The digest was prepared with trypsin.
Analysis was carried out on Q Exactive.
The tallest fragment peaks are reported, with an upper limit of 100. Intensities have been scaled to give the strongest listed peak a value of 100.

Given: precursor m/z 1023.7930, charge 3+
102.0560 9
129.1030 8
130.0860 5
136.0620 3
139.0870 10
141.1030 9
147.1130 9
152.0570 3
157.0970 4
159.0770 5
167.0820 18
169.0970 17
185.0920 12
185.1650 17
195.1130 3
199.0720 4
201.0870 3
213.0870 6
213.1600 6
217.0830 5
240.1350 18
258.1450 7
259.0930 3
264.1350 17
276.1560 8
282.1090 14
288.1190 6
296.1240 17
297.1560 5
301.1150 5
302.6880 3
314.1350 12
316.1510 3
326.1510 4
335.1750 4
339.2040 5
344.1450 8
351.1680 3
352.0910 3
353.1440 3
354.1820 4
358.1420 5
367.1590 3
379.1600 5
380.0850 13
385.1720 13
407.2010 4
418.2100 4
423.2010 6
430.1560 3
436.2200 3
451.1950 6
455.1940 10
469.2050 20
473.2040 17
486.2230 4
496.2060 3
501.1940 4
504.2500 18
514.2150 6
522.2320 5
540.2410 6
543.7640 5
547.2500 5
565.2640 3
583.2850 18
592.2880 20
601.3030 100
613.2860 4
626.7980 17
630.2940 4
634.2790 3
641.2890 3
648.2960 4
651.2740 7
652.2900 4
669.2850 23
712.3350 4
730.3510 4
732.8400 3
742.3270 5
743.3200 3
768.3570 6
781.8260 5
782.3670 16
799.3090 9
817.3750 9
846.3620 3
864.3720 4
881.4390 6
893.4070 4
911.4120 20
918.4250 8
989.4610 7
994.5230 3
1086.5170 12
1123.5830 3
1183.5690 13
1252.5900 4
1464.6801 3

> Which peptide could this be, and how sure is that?
VIPAAGGDAEIEPSEAPDS(+79.97)PPATSEPPMEK (0.99)

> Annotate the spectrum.
y5 = 601.3030 | y11++ = 592.2880 | int. PAAGGD = 469.2050 | int. PAA = 240.1350 | y4 = 504.2500 | int. EPS-H2O = 296.1240 | y12-H3PO4++ = 626.7980 | a2 = 185.1650 | int. PDS(+79.97) = 380.0850 | int. PSEA = 385.1720 | y11 = 1183.5690 | y10 = 1086.5170 | int. EPS = 314.1350 | int. EPPM = 455.1940 | y1 = 147.1130 | y7 = 817.3750 | E immonium = 102.0560 | y8 = 918.4250 | y1-H2O = 129.1030 | y2 = 276.1560 | y9 = 989.4610 | y2-H2O = 258.1450 | b2 = 213.1600 | b10 = 881.4390 | y15-H3PO4++ = 768.3570 | int. SEA = 288.1190 | int. AGGD = 301.1150 | y14++ = 781.8260 | int. PAAG = 297.1560 | int. PME = 358.1420 | y1-NH3 = 130.0860 | y10++ = 543.7640 | int. PATSE = 486.2230 | y6-H2O = 712.3350 | y6 = 730.3510 | y3 = 407.2010 | y12-H3PO4 = 1252.5900 | y14-H3PO4 = 1464.6801 | y14-H3PO4++ = 732.8400 | b11 = 994.5230

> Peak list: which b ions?
b2, b10 and b11.

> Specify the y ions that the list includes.
y1, y2, y3, y4, y5, y6, y7, y8, y9, y10, y11 and y14.